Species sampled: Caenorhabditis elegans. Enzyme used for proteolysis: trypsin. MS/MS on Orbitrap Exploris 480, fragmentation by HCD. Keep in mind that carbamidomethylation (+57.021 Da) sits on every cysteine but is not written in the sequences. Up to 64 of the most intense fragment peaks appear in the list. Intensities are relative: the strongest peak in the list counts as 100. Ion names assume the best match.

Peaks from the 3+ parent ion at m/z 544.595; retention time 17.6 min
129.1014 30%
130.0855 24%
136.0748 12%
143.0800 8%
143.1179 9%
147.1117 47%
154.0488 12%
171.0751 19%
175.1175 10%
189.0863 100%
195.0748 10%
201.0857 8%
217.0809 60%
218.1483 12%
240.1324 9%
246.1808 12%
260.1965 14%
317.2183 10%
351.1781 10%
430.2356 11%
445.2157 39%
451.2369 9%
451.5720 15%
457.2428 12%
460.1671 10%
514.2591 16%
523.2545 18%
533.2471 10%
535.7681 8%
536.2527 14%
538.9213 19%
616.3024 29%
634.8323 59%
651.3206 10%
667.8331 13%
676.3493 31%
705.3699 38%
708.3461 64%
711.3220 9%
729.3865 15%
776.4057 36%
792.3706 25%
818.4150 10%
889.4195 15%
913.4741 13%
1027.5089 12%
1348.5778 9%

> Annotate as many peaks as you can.
129.1014 [y1-H2O] | 130.0855 [y1-NH3] | 147.1117 [y1] | 189.0863 [a2] | 217.0809 [b2] | 260.1965 [y2] | 457.2428 [y8^2] | 514.2591 [y9^2] | 538.9213 [precursor-NH3^3] | 634.8323 [y12^2] | 676.3493 [y13-CH4SO^2] | 705.3699 [y6] | 708.3461 [y13^2] | 776.4057 [y7] | 913.4741 [y8] | 1027.5089 [y9]

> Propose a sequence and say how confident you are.
SEM(ox)GALNHASQETLK
How sure: almost certain

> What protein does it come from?
Exocyst component Exo84 C-terminal domain-containing protein (exoc-8, Q95Q35), residues 41 to 55.

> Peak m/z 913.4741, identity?
m/z 913.4741 represents y8, namely the last 8 residues (HASQETLK), charge 1+.

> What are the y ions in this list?
y1, y2, y6, y7, y8, y9, y12 and y13.